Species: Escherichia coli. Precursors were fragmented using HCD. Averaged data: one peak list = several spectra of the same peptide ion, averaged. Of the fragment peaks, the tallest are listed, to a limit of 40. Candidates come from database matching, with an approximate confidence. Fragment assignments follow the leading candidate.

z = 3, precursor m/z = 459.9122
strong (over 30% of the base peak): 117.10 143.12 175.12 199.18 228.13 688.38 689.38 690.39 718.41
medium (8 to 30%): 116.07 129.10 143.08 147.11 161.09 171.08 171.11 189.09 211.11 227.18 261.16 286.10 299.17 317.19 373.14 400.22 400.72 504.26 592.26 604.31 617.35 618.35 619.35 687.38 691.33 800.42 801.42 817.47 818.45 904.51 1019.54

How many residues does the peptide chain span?
A total of 13 residues.

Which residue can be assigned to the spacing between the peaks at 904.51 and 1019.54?
The spacing of 115.03 matches aspartate (D), whose residue mass is 115.03.

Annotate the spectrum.
147.11 y1, 718.41 y6, 817.47 y7, 904.51 y8, 1019.54 y9, 604.31 y11(2+), 171.11 b2, 129.10 y1-H2O, 143.12 a2

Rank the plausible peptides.
AVSTDSVTLNKDK
Assignment confidence: 0.99
Not ruled out: none

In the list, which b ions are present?
b2.